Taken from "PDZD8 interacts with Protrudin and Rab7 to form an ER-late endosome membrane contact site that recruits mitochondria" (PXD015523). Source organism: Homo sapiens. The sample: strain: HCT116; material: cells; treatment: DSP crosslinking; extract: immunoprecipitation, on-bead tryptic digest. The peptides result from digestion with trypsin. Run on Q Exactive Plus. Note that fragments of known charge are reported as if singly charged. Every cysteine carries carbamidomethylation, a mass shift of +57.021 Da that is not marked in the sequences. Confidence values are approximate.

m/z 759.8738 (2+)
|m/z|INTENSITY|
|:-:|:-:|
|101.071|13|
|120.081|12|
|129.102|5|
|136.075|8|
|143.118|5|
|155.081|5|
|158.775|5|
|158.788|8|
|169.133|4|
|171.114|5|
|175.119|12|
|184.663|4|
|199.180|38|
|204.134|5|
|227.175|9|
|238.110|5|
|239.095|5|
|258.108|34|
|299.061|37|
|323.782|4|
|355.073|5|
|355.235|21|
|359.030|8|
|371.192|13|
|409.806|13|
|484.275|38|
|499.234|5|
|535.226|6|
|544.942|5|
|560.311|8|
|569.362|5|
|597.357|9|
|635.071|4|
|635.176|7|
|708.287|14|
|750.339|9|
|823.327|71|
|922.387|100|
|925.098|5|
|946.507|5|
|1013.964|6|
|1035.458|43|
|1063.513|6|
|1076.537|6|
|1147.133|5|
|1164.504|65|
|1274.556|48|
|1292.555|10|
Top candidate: LLQEIVDQCMNR (confidence 0.99)
Formula: C62H107N19O21S2
Calculated monoisotopic mass: 1517.7330 Da
Error: +0.0 ppm
Intensity explained: 71%
Species: Homo sapiens
Peak annotations:
- 922.39: y7+
- 823.33: y6+
- 1164.50: y9+
- 1274.56: y10-H2O+
- 1035.46: y8+
- 199.18: a2+
- 484.28: b4+
- 258.11: int. QE
- 355.24: b3+
- 708.29: y5+
- 101.07: imm. Q
- 371.19: int. LQE
- 175.12: y1+
- 1292.56: y10+
- 227.18: b2+
- 597.36: b5+
- 569.36: a5+